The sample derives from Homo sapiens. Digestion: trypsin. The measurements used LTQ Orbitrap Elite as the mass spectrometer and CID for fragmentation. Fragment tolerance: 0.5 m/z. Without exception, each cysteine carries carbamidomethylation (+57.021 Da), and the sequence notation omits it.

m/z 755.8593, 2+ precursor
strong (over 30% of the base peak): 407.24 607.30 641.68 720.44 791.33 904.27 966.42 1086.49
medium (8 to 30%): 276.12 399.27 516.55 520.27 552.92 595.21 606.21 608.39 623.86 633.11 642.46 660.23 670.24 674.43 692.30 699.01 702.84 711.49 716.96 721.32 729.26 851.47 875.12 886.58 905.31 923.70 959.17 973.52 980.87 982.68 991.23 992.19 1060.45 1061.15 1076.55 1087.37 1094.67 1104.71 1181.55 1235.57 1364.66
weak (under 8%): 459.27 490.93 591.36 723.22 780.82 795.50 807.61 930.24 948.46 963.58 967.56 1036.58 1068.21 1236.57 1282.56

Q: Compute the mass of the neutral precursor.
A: Evaluating 2 × (m/z − 1.00728) gives 1509.704 Da.

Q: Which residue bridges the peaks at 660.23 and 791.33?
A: The residue mass of methionine (M) is 131.04, which matches the gap of 131.10.

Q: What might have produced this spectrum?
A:
1. [+27.9949]-VTTSQDMLSIMEK - 0.90

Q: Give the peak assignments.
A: {"y2": 276.12, "b4-H2O": 399.27, "y3": 407.24, "y4": 520.27, "y10^2": 591.36, "y5": 607.30, "y5+i": 608.39, "y11^2": 641.68, "b6": 660.23, "y12^2": 692.30, "y6": 720.44, "y6+i": 721.32, "b7": 791.33, "y7": 851.47, "b8": 904.27, "b8+i": 905.31, "y8-H2O": 948.46, "a9": 963.58, "y8": 966.42, "y8+i": 967.56, "b9-H2O": 973.52, "y9-H2O or a10": 1076.55, "b10-H2O": 1086.49, "b10-H2O+i": 1087.37, "y9": 1094.67, "y10": 1181.55, "b11": 1235.57, "b11+i": 1236.57, "y11": 1282.56, "b12": 1364.66}

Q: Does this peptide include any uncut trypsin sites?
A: None were missed.

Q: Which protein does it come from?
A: Plasma protease C1 inhibitor (SERPING1, P05155), residues 403 to 415.

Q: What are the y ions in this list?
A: y2, y3, y4, y5, y6, y7, y8, y9, y10, y11 and y12.

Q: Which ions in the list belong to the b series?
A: b6, b7, b8, b11 and b12.